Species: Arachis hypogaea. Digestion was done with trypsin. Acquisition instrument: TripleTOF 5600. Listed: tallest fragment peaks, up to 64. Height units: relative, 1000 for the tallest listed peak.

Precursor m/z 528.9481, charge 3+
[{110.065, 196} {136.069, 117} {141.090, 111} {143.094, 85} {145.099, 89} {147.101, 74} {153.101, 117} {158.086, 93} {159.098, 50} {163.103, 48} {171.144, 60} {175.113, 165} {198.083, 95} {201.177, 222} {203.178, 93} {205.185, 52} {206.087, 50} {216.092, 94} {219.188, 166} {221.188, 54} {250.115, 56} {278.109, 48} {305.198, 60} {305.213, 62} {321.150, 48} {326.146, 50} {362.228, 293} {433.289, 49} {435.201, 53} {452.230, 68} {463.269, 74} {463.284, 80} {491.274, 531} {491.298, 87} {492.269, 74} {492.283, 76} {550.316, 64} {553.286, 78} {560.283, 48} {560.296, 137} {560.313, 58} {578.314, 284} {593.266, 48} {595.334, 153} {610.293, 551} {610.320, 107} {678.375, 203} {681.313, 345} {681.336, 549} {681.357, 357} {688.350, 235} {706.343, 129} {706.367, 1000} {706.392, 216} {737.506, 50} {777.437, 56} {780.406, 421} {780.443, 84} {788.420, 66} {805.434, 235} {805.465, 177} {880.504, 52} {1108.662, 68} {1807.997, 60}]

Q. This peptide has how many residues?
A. The peptide has 12 residues.

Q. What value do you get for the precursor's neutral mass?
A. The value is 1583.822 Da, the product of (m/z − 1.00728) and 3.

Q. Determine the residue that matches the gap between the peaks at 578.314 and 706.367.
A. Observed 128.053, residue mass 128.059, matched to glutamine (Q).

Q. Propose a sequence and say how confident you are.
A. (+304.21)-GESQVVAGTNYR
Match confidence: 0.99
Could also be: none in contention

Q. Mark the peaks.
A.
| m/z | ion |
|---|---|
| 305.213 | tag ion |
| 321.150 | y2-17 |
| 362.228 | b1 |
| 435.201 | y3-17 |
| 452.230 | y3 |
| 463.284 | a2 |
| 491.274 | b2 |
| 550.316 | a3 |
| 560.296 | b3-18 |
| 578.314 | b3 |
| 593.266 | y5-17 |
| 610.293 | y5 |
| 678.375 | a4 |
| 681.336 | y6 |
| 688.350 | b4-18 |
| 706.367 | b4 |
| 777.437 | a5 |
| 780.406 | y7 |
| 788.420 | b5-17 |
| 805.434 | b5 |